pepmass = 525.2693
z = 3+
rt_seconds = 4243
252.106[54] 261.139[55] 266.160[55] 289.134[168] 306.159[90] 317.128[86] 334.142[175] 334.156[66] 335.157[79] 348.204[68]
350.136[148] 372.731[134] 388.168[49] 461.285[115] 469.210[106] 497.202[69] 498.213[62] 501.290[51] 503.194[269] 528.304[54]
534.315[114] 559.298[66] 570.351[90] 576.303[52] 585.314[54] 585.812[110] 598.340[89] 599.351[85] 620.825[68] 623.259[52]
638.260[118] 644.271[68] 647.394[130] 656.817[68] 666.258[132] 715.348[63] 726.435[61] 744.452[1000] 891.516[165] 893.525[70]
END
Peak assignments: y4 534.32, y5 647.39, y6 744.45, y6^2+ 372.73, y7 891.52, y9^2+ 585.31, y10^2+ 620.83, b2 334.16, y2-18 266.16, y9-18^2+ 576.30, a2 306.16, internal FAD 334.14, internal PIH 348.20, internal ADY 350.14, internal PIHL 461.29, internal FADY 497.20, internal IHLH 501.29
Rank 1: WFADYFPIHLHK
Confidence: 0.99
Mods: none; Calculated mass: 1572.7878 Da; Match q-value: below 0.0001; Precursor neutral mass: 1572.786 Da

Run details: The origin of the sample is Adineta vaga. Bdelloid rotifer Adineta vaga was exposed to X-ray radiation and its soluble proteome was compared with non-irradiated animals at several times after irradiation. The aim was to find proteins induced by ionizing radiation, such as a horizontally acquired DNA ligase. Experimental condition: material: whole animal soluble protein extract. Cleavage enzyme: trypsin. Tandem mass spectra were obtained on timsTOF Pro.